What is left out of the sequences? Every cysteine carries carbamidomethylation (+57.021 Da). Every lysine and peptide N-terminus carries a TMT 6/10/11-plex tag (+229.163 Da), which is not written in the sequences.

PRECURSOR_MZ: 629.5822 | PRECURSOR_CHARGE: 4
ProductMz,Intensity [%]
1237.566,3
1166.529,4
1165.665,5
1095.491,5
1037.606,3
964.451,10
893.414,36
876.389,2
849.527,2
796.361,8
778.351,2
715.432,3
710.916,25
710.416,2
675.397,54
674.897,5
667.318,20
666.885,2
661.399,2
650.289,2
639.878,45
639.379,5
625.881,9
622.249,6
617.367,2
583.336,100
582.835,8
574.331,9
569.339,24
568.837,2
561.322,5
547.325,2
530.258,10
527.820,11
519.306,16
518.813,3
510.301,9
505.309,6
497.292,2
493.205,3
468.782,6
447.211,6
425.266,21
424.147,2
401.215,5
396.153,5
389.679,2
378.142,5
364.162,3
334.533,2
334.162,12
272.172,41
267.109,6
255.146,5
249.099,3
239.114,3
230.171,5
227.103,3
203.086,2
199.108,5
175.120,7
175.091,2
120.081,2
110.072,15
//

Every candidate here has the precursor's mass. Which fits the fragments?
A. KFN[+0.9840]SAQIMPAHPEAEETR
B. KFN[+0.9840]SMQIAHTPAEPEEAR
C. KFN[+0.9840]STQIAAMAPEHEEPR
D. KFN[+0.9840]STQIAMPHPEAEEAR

Final answer: C, KFN[+0.9840]STQIAAMAPEHEEPR.

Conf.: 99%
Interpreted peaks: 110.072 -> immonium H | 120.081 -> immonium F | 175.091 -> int. AM-28 | 175.120 -> y1 | 199.108 -> int. PE-28 | 203.086 -> int. AM | 227.103 -> int. PE | 230.171 -> whole tag | 239.114 -> int. EH-28 | 249.099 -> int. EH-18 | 255.146 -> y2-17 | 267.109 -> int. EH | 272.172 -> y2 | 334.162 -> y5(2+) | 364.162 -> int. PEH | 378.142 -> int. EHE-18 | 389.679 -> y6-18(2+) | 396.153 -> int. EHE | 401.215 -> y3 | 425.266 -> b3(2+) | 447.211 -> y7(2+) | 468.782 -> b4(2+) | 493.205 -> int. PEHE | 510.301 -> b5-18(2+) | 519.306 -> b5(2+) | 530.258 -> y4 | 574.331 -> b6-18(2+) | 583.336 -> b6(2+) | 622.249 -> int. PEHEE | 639.878 -> b7(2+) | 650.289 -> y5-17 | 666.885 -> b8-17(2+) | 667.318 -> y5 | 675.397 -> b8(2+) | 710.916 -> b9(2+) | 778.351 -> y6-18 | 796.361 -> y6 | 849.527 -> b3 | 876.389 -> y7-17 | 893.414 -> y7 | 964.451 -> y8 | 1037.606 -> b5 | 1095.491 -> y9 | 1165.665 -> b6 | 1166.529 -> y10 | 1237.566 -> y11